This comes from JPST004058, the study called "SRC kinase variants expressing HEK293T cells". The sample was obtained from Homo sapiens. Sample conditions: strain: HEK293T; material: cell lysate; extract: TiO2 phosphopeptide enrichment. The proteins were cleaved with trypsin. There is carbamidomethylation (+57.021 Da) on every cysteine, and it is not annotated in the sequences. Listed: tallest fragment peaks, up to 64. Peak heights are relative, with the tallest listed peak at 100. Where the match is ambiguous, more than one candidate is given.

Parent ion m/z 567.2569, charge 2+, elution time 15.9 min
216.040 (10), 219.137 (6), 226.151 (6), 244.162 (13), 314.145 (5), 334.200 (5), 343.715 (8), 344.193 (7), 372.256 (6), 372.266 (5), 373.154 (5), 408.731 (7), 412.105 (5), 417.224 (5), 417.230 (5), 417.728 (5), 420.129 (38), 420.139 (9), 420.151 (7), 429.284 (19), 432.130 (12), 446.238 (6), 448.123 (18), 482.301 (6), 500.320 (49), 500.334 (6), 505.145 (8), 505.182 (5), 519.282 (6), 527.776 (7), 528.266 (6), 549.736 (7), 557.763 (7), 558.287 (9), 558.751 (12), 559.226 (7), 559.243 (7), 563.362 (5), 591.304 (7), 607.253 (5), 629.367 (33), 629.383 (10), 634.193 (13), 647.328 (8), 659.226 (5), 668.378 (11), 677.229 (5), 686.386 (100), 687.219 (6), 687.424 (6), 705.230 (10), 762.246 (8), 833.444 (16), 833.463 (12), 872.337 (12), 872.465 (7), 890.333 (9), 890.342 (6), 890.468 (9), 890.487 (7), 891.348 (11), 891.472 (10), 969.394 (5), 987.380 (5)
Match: Y(+79.97)GFGEAGKPK 0.99
PTMs: phosphorylation on Y1
Monoisotopic mass: 1132.4954 Da
Precursor mass error: +3.4 ppm
Intensity explained: 62%
Bonds covered: 9 of 9
Neutral mass: 1132.499 Da
Stretches of unproven order: none
Explained peaks:
686.386: y7
500.320: y5
420.129: a3
629.367: y6
429.284: y4
448.123: b3
833.444: y8
244.162: y2
634.193: b5
558.751: p-NH3^2
872.337: b8-H2O
668.378: y7-H2O
216.040: a1
891.472: y9 13C
705.230: b6
890.468: y9
762.246: b7
505.145: b4
872.465: y9-H2O
372.256: y3
890.342: b8
687.219: b6-H2O
677.229: a6
417.230: y8^2
969.394: b9-H2O
987.380: b9